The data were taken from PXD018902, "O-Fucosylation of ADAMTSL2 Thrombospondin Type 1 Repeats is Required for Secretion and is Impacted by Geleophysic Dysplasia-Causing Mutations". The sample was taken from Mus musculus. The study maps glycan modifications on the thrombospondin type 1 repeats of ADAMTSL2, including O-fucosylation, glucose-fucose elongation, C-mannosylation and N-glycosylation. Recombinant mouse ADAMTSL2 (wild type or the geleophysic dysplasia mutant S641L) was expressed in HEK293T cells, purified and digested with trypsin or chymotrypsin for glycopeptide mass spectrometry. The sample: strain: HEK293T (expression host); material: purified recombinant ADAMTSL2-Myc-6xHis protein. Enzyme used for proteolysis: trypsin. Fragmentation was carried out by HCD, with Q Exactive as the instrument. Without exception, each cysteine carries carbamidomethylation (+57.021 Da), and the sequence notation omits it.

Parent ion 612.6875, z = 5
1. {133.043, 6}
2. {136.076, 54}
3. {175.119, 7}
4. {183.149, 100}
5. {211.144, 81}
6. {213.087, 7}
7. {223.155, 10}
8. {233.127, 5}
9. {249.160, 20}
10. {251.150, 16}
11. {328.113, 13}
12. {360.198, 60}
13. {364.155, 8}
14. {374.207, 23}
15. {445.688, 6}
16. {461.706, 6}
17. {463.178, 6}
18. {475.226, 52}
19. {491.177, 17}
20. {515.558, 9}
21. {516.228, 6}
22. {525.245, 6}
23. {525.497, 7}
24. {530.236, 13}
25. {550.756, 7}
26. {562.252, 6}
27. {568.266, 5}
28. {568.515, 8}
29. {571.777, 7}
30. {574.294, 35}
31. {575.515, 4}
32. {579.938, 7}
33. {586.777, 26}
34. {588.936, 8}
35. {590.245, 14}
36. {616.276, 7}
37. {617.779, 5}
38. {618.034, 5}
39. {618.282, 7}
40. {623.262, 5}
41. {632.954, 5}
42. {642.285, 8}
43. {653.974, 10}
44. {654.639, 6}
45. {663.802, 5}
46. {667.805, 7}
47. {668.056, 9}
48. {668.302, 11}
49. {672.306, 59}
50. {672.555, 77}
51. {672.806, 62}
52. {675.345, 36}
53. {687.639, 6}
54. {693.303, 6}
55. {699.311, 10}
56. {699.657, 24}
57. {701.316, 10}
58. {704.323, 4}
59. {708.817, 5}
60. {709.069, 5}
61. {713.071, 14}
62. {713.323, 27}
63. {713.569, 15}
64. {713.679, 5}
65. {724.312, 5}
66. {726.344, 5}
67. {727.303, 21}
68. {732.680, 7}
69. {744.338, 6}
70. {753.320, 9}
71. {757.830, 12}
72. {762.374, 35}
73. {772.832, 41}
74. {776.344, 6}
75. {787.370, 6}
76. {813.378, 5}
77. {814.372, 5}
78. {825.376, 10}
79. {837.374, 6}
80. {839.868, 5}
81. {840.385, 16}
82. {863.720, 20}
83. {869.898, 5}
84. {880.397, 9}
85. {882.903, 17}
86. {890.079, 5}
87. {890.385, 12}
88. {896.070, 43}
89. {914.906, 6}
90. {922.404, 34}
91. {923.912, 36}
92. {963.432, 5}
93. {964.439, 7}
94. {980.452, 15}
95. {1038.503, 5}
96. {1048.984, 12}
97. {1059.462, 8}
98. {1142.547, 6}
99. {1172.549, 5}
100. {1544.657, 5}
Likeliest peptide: PLYPDDYVHISSKPCDLHCSTVDGQR
Confidence: very strong, 99%
PTMs: only the fixed ones; Calculated mass: 3058.3913 Da; Error: +3.2 ppm; Explained intensity: 61%; Cleavages seen: 21 of 25; From protein: ADAMTS-like protein 2 (Adamtsl2, Q7TSK7); Species: Mus musculus
Fragment matches: 175.119 y1+ +R; 360.198 y3+ +GQ; 475.226 y4+ +D; 574.294 y5+ +V; 675.345 y6+ +T; 762.374 y7+ +S; 922.404 y8+ +C; 461.706 y8++; 1059.462 y9+ +H; 530.236 y9++; 1172.549 y10+ +L; 586.777 y10++; 724.312 y12++ +CD; 1544.657 y13+ +P; 772.832 y13++; 515.558 y13+++; 880.397 y15++ +SK; 923.912 y16++ +S; 616.276 y16+++; 980.452 y17++ +I; 653.974 y17+++; 1048.984 y18++ +H; 699.657 y18+++; 732.680 y19+++ +V; 825.376 y21+++ +DY; 863.720 y22+++ +D; 896.070 y23+++ +P; 211.144 b2+ +PL; 374.207 b3+ +Y; 701.316 b6+ +PDD; 550.756 b9++ +YVH; 914.906 y16-H2O++; 183.149 a2+; 213.087 internal-PD; 223.155 internal-HI-CO; 251.150 internal-HI; 328.113 internal-PDD; 491.177 internal-YPDD; 590.245 internal-PDDYV; 623.262 internal-PCDLH; 727.303 internal-PDDYVH; 133.043 immonium C(cam); 136.076 immonium Y